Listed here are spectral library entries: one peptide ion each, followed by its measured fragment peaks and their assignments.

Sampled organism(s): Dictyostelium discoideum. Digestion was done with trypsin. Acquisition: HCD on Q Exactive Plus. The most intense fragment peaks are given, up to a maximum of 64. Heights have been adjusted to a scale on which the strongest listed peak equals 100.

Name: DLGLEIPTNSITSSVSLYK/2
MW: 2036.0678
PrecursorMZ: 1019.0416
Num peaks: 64
129.103 5 y1-H2O
136.076 5 imm. Y
143.118 14 int LG-CO
147.113 5 y1
155.193 6
155.305 4
171.113 16 int LG
181.097 3 int PT-H2O
197.128 3 int IT-H2O
199.107 3 int PT
201.123 18 a2
215.139 4 int IT
229.118 20 b2
243.134 10 int LE
284.197 3 int LGL
286.140 49 b3
295.140 3 int PTN-H2O
300.156 12 int GLE
310.177 12 y2
313.150 5 int PTN
340.150 3
354.202 4
358.161 3
371.230 9 a4
382.172 7
397.171 4
399.225 17 b4
400.183 7 int PTNS
413.240 6 int LGLE
415.183 8
423.261 3 y3
441.234 3 int EIPT
442.177 4
482.260 3
483.247 2
485.273 2
495.257 5
500.270 9 a5
510.259 7 b5-H2O
510.291 6 y4
513.268 3 int PTNSI
528.267 45 b5
539.286 3
596.324 5
613.357 8 a6
623.343 4 b6-H2O
641.351 52 b6
696.395 4 y6
698.871 5 y13++
755.411 5 y14++
783.423 6 y7
791.430 2
884.470 8 y8
997.557 3 y9
1010.533 6 parent-NH3++
1084.593 3 y10
1085.596 3 y10 isotope
1198.630 3 y11
1299.679 3 y12
1378.718 4 y13-H2O
1379.717 4 y13-NH3
1396.735 100 y13
1509.819 12 y14
1638.843 5 y15
How sure: very strong